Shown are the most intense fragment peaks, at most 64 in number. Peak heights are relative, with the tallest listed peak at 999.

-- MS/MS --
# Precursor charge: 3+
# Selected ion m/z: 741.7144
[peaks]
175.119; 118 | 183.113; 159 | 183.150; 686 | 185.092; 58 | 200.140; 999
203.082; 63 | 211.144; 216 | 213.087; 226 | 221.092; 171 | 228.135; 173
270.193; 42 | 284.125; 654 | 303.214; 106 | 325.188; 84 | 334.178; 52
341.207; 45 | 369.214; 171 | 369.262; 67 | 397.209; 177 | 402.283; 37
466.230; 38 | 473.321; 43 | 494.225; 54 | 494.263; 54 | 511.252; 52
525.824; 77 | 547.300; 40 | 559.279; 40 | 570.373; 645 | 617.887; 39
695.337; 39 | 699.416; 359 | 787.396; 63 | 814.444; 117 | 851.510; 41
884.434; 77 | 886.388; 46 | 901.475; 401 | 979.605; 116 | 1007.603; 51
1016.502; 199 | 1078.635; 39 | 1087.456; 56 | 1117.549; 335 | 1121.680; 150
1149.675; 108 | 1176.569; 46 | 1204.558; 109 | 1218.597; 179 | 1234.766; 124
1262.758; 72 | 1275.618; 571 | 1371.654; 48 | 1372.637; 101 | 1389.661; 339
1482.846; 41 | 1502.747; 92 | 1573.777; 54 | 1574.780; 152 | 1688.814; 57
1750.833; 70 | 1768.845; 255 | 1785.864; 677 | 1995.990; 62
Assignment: NIPIPDALNGTTDSDEPAVKR
Probability: 0.99
Mods: none
Elemental formula: C94H155N27O35
Backbone bonds with an ion: 19 of 20
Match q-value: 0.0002
From protein: Proteasome activator complex subunit 3 (psme-3, Q95PZ7)
Location: 63-83
Neutral mass: 2222.121 Da
Peptide ends: one end was not made by the enzyme
Order not fixed by the main ion series: N1-I2
Fragment assignments:
y1: 175.119
y2: 303.214
y3: 402.283
y4: 473.321
y5: 570.373
y6: 699.416
y7: 814.444
y8: 901.475
y9: 1016.502
y10: 1117.549
y10++: 559.279
y11: 1218.597
y12: 1275.618
y13: 1389.661
y13++: 695.337
y14: 1502.747
y15: 1573.777
y15++: 787.396
y16: 1688.814
y17: 1785.864
y19: 1995.990
b2: 228.135
b3: 325.188
y6-H2O++: 341.207
y13-H2O: 1371.654
y13-NH3: 1372.637
y17-NH3: 1768.845
a2: 200.140
internal IP-CO: 183.150
internal PD-CO: 185.092
internal IP: 211.144
internal PD: 213.087
internal PDA: 284.125
internal IPDA: 397.209
internal PIPDA: 494.263
internal PDALN: 511.252

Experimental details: Sample: Caenorhabditis elegans. Sample conditions: strain: syp-4::ha(ie29); gfp::cosa-1(meIs8); genotype: HA-tagged SYP-4, GFP-tagged COSA-1; material: meiotic nuclei from germline; time: young adult (48 hours after L1); medium: peptone-enriched nematode growth medium with E. coli OP50; treatment: bait: anti-HA antibody (SYP-4::HA); extract: anti-HA immunoprecipitation, in-gel digestion. The protease used was chymotrypsin.